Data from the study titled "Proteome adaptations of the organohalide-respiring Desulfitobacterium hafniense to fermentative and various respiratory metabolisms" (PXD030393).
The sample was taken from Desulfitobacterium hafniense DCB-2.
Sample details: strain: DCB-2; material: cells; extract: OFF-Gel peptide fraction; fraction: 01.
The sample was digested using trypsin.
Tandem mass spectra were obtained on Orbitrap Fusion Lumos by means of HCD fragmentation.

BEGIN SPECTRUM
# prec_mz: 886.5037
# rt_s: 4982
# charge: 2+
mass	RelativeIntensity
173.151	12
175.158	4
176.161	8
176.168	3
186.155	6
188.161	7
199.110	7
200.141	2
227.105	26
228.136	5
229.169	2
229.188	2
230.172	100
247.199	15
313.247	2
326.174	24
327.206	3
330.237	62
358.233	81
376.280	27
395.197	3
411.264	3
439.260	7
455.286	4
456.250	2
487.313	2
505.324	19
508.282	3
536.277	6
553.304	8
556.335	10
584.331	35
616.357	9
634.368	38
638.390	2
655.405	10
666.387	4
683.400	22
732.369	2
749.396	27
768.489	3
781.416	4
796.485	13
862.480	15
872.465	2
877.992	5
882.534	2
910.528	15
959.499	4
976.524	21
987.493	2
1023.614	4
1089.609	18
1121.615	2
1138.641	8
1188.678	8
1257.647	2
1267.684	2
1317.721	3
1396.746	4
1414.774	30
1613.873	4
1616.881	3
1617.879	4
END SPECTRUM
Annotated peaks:
376.280,y1
505.324,y2
634.368,y3
749.396,y4
862.480,y5
976.524,y6
1089.609,y7
1188.678,y8
1317.721,y9
1414.774,y10
358.233,b1
455.286,b2
584.331,b3
683.400,b4
796.485,b5
910.528,b6
1023.614,b7
1138.641,b8
1267.684,b9
487.313,y2-18
616.357,y3-18
732.369,y4-17
959.499,y6-17
1121.615,b8-17
330.237,a1
556.335,a3
655.405,a4
768.489,a5
882.534,a6
877.992,p-17^2
199.110,internal-PE-28
200.141,internal-LN-28
227.105,internal-PE
228.136,internal-LN
326.174,internal-PEV
327.206,internal-VLN
439.260,internal-PEVL
456.250,internal-EVLN
553.304,internal-PEVLN
666.387,internal-PEVLNI
230.172,intact tag
Ranked matches:
1. [+229.1629]-QPEVLNIDEEK[+229.1629] [almost certain, 99%]
Precursor error: +9.0 ppm; Intensity explained: 87%; Bonds covered: 10 of 10; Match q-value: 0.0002; Protein match: Small ribosomal subunit protein bS16 (rpsP, B8FRL6); Stretches of unproven order: none